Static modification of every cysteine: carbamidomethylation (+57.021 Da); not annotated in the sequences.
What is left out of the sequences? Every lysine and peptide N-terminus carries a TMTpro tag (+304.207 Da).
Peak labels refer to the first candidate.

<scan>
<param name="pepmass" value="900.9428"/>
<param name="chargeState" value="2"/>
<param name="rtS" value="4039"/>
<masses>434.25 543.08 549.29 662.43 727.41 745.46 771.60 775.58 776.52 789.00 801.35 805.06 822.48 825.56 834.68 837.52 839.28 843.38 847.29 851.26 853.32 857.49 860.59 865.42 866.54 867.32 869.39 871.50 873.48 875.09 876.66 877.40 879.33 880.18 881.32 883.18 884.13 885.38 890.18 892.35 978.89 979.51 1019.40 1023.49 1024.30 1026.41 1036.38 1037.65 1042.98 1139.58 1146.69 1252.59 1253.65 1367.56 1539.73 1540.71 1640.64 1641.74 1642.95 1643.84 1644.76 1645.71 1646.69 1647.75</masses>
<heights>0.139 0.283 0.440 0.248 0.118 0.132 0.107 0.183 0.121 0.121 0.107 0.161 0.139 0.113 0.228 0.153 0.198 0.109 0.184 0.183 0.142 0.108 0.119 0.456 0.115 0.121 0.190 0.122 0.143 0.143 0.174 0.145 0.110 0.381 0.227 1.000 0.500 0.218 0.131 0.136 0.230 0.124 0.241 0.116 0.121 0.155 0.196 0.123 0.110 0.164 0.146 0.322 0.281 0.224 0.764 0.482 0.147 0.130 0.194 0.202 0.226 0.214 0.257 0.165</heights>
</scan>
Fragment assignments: y8 = 1026.41 | y9 +L = 1139.58 | y10 +I = 1252.59 | y11 +D = 1367.56 | b1 +E = 434.25 | b2 +D = 549.29 | b3 +I = 662.43 | b4 +L = 775.58 | b7 +ENQ = 1146.69 | b10 +FMD = 1539.73 | y7-H2O = 879.33 | y10 isotope = 1253.65 | b10 isotope = 1540.71
Likeliest peptide: EDILENQFMDSR (confidence 99%)
Modified residues: only the fixed ones
Molecular formula: C70[13C]7H122N18[15N]2O27S
Monoisotopic mass: 1799.8685 Da
From protein: Glutathione S-transferase Mu 2 (GSTM2, P28161)
Protein's organism: Homo sapiens
Precursor neutral mass: 1799.871 Da
Order taken from the database: E5-Q7, F8-D10, S11-R12

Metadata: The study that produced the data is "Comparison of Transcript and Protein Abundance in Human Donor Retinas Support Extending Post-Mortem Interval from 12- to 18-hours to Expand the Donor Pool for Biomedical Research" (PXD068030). In terms of species, the sample is from Homo sapiens. The proteins underwent trypsin digestion. MS/MS on Orbitrap Eclipse, fragmentation by CID. Fragments were measured at unit resolution, so match them within 0.5 m/z.